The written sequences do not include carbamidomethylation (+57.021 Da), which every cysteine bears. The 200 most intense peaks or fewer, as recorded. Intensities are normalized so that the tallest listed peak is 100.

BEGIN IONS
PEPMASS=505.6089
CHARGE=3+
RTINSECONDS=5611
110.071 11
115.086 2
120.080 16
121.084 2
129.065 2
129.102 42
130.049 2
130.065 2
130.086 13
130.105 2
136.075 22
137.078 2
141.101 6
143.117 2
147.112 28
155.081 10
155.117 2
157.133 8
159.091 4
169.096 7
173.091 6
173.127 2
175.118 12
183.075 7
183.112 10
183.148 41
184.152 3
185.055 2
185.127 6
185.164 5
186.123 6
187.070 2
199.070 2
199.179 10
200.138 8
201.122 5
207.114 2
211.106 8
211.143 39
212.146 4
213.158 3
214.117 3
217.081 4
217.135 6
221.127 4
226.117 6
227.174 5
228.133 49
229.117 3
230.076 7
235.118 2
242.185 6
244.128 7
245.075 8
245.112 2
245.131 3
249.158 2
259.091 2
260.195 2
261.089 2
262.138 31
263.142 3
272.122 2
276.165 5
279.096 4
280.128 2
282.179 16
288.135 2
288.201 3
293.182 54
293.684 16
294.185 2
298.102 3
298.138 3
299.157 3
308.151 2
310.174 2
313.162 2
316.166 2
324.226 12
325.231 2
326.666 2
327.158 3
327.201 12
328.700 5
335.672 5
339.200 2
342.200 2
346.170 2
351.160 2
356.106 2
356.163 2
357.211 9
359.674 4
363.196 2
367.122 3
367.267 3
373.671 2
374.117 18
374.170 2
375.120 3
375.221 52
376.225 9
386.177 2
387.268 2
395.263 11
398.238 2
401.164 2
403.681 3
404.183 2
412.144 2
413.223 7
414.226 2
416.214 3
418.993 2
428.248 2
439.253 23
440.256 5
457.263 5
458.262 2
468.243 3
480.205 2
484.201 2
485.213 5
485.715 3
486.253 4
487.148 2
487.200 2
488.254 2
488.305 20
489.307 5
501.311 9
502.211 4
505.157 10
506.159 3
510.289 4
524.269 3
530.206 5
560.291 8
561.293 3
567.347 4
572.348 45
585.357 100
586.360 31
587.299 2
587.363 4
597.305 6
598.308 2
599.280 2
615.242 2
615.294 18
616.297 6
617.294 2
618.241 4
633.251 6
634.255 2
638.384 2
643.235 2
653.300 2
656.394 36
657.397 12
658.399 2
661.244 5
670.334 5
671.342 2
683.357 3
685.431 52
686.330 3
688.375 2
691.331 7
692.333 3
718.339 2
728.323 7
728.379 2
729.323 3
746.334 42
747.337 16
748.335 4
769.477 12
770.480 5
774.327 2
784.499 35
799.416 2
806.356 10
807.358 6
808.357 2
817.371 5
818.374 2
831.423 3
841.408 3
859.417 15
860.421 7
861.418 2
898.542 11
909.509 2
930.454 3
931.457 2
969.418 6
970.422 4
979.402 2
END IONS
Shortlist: {"LKDEEMLAPILDK": 0.99}
Molecular formula: C67H115N15O22S; Precursor mass error: -0.9 ppm; Matched intensity: 50%; Bond coverage: 11 of 12; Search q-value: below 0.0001; Protein: Obg-like ATPase 1 (LOC115597645, A0A671YQK5); Residues: 153-165; Species: Sparus aurata
Peak identities: 585.357 [y5] | 293.182 [y5^2] | 375.221 [y3] | 746.334 [b6] | 129.102 [y1-18] | 656.394 [y6] | 586.360 [y5 isotope] | 262.138 [y2] | 147.112 [y1] | 439.253 [internal PILD] | 488.305 [y4] | 615.294 [b5] | 374.117 [internal DEE] | 747.337 [b6 isotope] | 293.684 [y5^2 isotope] | 282.179 [internal LAP] | 859.417 [b7] | 130.086 [y1-17] | 769.477 [y7] | 324.226 [internal PIL] | 657.397 [y6 isotope] | 395.263 [internal LAPI] | 505.157 [internal DEEM] | 357.211 [b3] | 376.225 [y3 isotope] | 860.421 [b7 isotope] | 728.323 [b6-18] | 244.128 [y2-18] | 616.297 [b5 isotope] | 242.185 [b2] | 489.307 [y4 isotope] | 770.480 [y7 isotope] | 328.700 [y6^2] | 440.256 [internal PILD isotope] | 748.335 [b6 2nd isotope] | 567.347 [y5-18] | 587.363 [y5 2nd isotope] | 502.211 [internal KDEE] | 486.253 [b4] | 831.423 [a7] | 729.323 [b6-18 isotope] | 841.408 [b7-18] | 263.142 [y2 isotope] | 375.120 [internal DEE isotope] | 506.159 [internal DEEM isotope] | 930.454 [b8] | 468.243 [b4-18] | 617.294 [b5 2nd isotope] | 342.200 [internal ILD] | 638.384 [y6-18] | 587.299 [a5] | 356.106 [internal DEE-18] | 374.170 [internal EML] | 658.399 [y6 2nd isotope] | 718.339 [a6] | 373.671 [b6^2] | 294.185 [y5^2 2nd isotope] | 325.231 [internal PIL isotope] | 235.118 [b4-17^2] | 861.418 [b7 2nd isotope] | 356.163 [internal EML-18] | 245.112 [y2-17] | 931.457 [b8 isotope] | 339.200 [b3-18] | 308.151 [b5^2] | 316.166 [internal MLA]

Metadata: The sample under study is from Sparus aurata. Sample conditions: material: skin mucus; treatment: hypoxia. For digestion, trypsin was used. The spectra were recorded on Q Exactive.